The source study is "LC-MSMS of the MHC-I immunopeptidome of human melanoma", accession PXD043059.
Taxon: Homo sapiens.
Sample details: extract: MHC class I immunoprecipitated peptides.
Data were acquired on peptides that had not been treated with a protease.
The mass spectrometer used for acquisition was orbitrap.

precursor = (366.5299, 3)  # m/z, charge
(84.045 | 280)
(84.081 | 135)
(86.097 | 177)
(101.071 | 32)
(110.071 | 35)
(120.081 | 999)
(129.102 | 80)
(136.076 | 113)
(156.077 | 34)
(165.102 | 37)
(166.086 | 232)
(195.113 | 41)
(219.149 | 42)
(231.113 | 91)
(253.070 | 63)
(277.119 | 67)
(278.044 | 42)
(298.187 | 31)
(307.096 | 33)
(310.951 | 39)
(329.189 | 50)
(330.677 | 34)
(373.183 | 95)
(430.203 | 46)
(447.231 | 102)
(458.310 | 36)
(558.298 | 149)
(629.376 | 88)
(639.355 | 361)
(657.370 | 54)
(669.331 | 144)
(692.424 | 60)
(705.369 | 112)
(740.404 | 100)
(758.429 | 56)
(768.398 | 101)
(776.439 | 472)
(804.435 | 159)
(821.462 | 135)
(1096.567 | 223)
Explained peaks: 84.045 Imm-Q-NH3; 84.081 Imm-K-NH3; 101.071 Imm-Q; 120.081 Imm-F; 166.086 y1; 277.119 y2-NH3; 329.189 b6 2+; 373.183 b3; 430.203 b4; 558.298 b5; 629.376 a6; 639.355 b6-H2O; 657.370 b6; 776.439 a7; 804.435 b7
Sequence: RTDGKVFQF
How sure: 0.99
Mods: none; Theoretical neutral mass: 1096.5665 Da; Error: +1.2 ppm; Cleavages seen: 6 of 8; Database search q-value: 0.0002